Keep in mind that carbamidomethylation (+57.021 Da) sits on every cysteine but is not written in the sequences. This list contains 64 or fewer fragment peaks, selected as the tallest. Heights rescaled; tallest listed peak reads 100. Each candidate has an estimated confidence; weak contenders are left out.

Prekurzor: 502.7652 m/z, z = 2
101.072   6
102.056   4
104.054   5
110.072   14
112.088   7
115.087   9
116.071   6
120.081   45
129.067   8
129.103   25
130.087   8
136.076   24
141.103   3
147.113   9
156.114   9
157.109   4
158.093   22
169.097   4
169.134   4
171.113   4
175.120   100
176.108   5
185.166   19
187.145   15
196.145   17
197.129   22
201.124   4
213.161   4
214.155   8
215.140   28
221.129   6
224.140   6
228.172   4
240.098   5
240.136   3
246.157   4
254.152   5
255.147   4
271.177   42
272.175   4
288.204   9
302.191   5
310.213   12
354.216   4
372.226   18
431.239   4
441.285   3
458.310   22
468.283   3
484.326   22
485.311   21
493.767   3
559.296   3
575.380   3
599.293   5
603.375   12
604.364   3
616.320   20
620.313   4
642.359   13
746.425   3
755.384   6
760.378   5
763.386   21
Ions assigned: y1 +R 175.120, y3 +QQ 431.239, y4 +Q 559.296, y5 +G 616.320, y6 +F 763.386, y1-H2O 157.109, y1-NH3 158.093, y5-NH3 599.293, b2-H2O 224.140, a1 101.072, a2 214.155, p-H2O++ 493.767, Imm-R-NH3 112.088, Imm-F 120.081
Suggested sequence: QLFGQQQR [99%]
Calculated monoisotopic mass: 1003.5199 Da
Error: -4.1 ppm
From protein: C2H2 transcription factor (NCU02621, Q7SFZ9)
Order not shown by the fragments: Q1-L2

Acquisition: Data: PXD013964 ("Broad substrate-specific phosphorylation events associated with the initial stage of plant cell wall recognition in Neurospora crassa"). Species: Neurospora crassa. The sample: strain: FGSC 2489; genotype: wild type; medium: Vogel's salts, pre-grown on 2% sucrose; treatment: cellobiose; dose: 0.5%; time: 2 minute. Digestion enzyme: trypsin. Mass spectrometer: Q Exactive.